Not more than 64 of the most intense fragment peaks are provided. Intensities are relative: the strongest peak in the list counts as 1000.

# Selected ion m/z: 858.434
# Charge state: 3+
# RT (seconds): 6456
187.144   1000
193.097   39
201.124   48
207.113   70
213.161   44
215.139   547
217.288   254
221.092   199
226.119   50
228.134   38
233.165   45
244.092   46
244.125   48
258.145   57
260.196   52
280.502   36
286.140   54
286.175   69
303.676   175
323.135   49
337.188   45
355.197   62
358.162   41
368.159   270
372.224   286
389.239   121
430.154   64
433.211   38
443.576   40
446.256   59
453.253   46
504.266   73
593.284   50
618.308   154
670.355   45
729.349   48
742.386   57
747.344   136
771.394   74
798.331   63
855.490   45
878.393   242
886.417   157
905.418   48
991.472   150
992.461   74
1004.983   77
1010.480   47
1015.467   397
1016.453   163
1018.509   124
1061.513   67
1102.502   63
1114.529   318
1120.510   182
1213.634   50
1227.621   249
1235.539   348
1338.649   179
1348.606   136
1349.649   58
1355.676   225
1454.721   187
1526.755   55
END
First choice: TLASFGLDENAVQLVEDTSHEVAK
Confidence: probable
Alternative assignments: none
PTMs: none | Formula: C111H177N29O41 | Calculated mass: 2572.2657 Da | Explained intensity: 51% | Backbone bonds with an ion: 11 of 23 | Protein: Gamma-glutamyl phosphate reductase (proA, Q8DVM9) | Residues: 164-187 | Protein's organism: Streptococcus mutans
What each peak is: 187.14 [a2], 215.14 [b2], 1015.47 [y9], 1114.53 [y10], 1227.62 [y11], 1355.68 [y12], 1454.72 [y13], 1120.51 [b21-17(2+)], 1338.65 [y12-17], 886.42 [y8], 1018.51 [y19-18(2+)], 771.39 [y7], 286.18 [b3], 430.15 [int DENA], 1102.50 [b11-17], 355.20 [b4-18], 446.26 [y4], 286.14 [int GLD], 201.12 [y2-17], 244.09 [int EN], 670.36 [y6], 358.16 [int LDE], 228.13 [int VQ]

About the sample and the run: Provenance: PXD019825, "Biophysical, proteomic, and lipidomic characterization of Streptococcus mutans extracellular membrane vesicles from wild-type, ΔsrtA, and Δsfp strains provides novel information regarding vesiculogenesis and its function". Source organism: Streptococcus mutans serotype C. Recorded for this sample: material: cytoplasmic membrane; medium: Terleckyj defined medium; genotype: wild type. The digest was prepared with trypsin. Data were collected on Q Exactive HF.